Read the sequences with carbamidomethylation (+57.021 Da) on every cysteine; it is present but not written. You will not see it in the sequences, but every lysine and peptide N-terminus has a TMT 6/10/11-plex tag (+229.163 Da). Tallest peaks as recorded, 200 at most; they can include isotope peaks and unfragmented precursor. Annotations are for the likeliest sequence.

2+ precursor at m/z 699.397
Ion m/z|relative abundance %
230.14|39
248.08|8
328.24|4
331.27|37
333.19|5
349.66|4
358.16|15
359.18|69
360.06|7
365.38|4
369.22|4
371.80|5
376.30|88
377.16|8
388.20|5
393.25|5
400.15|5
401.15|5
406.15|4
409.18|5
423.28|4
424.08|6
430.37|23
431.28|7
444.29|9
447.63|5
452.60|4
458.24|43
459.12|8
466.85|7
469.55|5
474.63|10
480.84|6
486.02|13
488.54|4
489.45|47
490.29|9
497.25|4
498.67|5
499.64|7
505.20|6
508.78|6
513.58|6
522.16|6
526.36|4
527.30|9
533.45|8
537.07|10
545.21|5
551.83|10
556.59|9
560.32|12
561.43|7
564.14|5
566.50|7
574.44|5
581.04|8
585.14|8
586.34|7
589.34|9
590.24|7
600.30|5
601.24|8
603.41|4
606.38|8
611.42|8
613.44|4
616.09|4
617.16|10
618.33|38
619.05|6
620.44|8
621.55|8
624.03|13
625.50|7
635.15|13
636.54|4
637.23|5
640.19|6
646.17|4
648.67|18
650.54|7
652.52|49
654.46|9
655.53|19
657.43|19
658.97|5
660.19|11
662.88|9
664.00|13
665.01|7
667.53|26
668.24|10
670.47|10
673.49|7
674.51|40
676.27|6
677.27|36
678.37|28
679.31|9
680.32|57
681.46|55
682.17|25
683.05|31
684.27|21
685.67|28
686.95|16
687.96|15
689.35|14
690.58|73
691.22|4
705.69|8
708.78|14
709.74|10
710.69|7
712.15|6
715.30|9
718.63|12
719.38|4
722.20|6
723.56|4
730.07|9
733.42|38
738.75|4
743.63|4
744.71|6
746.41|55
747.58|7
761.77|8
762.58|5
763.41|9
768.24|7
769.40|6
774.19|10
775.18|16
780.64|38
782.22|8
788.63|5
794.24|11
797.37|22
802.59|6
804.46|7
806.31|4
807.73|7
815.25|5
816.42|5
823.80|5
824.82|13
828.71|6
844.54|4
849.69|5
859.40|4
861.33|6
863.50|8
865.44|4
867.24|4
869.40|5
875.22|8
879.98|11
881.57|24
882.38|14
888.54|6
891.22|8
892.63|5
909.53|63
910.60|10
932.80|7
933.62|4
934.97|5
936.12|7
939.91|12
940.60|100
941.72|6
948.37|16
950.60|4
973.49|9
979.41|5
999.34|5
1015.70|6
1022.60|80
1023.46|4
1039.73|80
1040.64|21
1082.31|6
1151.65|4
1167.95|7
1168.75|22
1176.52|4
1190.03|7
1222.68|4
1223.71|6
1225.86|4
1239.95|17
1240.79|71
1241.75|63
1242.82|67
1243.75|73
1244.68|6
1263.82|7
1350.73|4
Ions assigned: 376.30 (y1); 489.45 (y2); 652.52 (y3); 780.64 (y4); 940.60 (y5); 1039.73 (y6); 359.18 (b1); 458.24 (b2); 618.33 (b3); 746.41 (b4); 909.53 (b5); 1022.60 (b6); 600.30 (b3-H2O); 331.27 (a1); 430.37 (a2); 690.58 (prec-H2O++); 360.06 (b1 13C); 377.16 (y1 13C); 459.12 (b2 13C); 490.29 (y2 13C); 747.58 (b4 13C); 910.60 (b5 13C); 941.72 (y5 13C); 1023.46 (b6 13C); 1040.64 (y6 13C)
Candidates, best first:
1. EVCQYLK, probability 99%
Mods: only the fixed ones | Calculated mass: 1396.7790 Da | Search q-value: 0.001 | Source protein: Lysosomal Pro-X carboxypeptidase (Prcp, Q7TMR0) | Protein positions: 306-312 | Species: Mus musculus | Neutral mass: 1396.779 Da | Stretches of unproven order: none

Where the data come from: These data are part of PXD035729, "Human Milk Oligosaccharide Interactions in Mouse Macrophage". Sample species: Mus musculus. The sample: strain: RAW 264.7; material: macrophage cells; extract: streptavidin enrichment of probe-crosslinked proteins. Protease: trypsin. Fragmentation was done with CID. The fragment scans are low resolution (about ±0.5 m/z).